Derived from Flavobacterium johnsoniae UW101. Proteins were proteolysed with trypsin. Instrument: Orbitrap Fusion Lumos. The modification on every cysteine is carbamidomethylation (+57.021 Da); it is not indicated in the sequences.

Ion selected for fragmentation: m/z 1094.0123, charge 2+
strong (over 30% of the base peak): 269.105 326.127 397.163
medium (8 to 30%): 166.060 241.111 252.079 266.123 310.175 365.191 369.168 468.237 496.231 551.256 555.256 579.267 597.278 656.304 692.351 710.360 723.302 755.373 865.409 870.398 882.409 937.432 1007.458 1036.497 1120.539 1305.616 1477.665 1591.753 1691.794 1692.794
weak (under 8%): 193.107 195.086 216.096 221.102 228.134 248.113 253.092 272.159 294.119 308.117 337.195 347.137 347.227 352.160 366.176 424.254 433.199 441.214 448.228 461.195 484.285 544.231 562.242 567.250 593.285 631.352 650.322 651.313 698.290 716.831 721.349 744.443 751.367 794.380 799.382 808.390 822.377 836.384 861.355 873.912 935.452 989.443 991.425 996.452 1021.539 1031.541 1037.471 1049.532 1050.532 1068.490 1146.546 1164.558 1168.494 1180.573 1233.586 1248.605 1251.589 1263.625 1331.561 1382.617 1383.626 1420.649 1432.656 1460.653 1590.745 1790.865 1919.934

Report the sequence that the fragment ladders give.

With a charge of 2+, the precursor at m/z 1094.0123 amounts to 2186.010 Da as a neutral molecule.

y ions read from the C-terminal end; the starting point is water plus a proton (19.018):
y2 310.175: +291.157 = a gap (could be K + Y, in either order)
y3 441.214: +131.039 = M
y4 555.256: +114.042 = N
y5 656.304: +101.048 = T
y6 755.373: +99.069 = V
y7 870.398: +115.025 = D
y8 1007.458: +137.060 = H
y9 1120.539: +113.081 = L/I
y(n) 1248.605: +128.066 = a gap (could be Q, or A + G, in either order)
y(n) 1305.616: +57.011 = G
y(n) 1420.649: +115.033 = D
y(n) 1477.665: +57.016 = G
y(n) 1590.745: +113.080 = L/I
y(n) 1691.794: +101.049 = T
y(n) 1790.865: +99.071 = V
The gap from the last y ion to the whole peptide (MH+) is 396.15, which corresponds to a gap, left open

b ladder, starting at 1.007 for a proton, read from the N-terminus:
b2 269.105: +268.098 = a gap (could be H + M, in either order)
b3 326.127: +57.022 = G
b4 397.163: +71.036 = A
b5 496.231: +99.068 = V
b6 597.278: +101.047 = T
b7 710.360: +113.082 = L/I
b9 882.409: +172.049 = a gap (could be D + G, in either order)
b(n) 996.452: +114.043 = maybe N, or G + G
b(n) 1180.573: +184.121 = a gap (could be A + L/I, in either order)
b(n) 1432.656: +252.083 = a gap (could be D + H, in either order)

Given the precursor mass, the b ion at 996.452 and the y ion at 1248.605 break bonds that are 57.03 apart: G
Given the precursor mass, the b ion at 996.452 and the y ion at 1120.539 break bonds that are 71.03 apart: A

Together the steps give <gap 268.098>GAVTLGDGGALHDVTNM<gap 291.157>, with each open stretch written as its mass. Any L could be I.

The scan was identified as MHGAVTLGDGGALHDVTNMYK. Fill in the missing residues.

268.098 Da is MH, whose residues add up to 268.099.
291.157 Da is YK, whose residues add up to 291.158.
Total: 2186.025 Da calculated, 2186.010 Da from the precursor.

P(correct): 99%
Ion assignments: 269.105 [b2], 326.127 [b3], 397.163 [b4], 496.231 [b5], 1477.665 [y14], 1305.616 [y12], 1007.458 [y8], 468.237 [a5], 870.398 [y7], 755.373 [y6], 310.175 [y2], 656.304 [y5], 369.168 [a4], 365.191 [int(HGAV)], 579.267 [b6-H2O], 1692.794 [y16 iso1], 241.111 [a2], 882.409 [b9], 266.123 [int(HGA)], 692.351 [b7-H2O], 1691.794 [y16], 597.278 [b6], 555.256 [y4], 710.360 [b7], 1591.753 [y15 iso1], 1120.539 [y9], 996.452 [b11], 873.912 [b18^2], 441.214 [y3], 1180.573 [b13], 1432.656 [b15], 1420.649 [y13], 195.086 [int(HG)], 1590.745 [y15], 716.831 [b15^2], 308.117 [b3-H2O], 228.134 [int(GAV)], 1248.605 [y11], 253.092 [int(HD)], 366.176 [int(LHD)], 989.443 [y8-H2O], 1790.865 [y17], 352.160 [int(HDV)], 216.096 [int(TN)], 347.137 [int(TNM)], 272.159 [int(AVT)]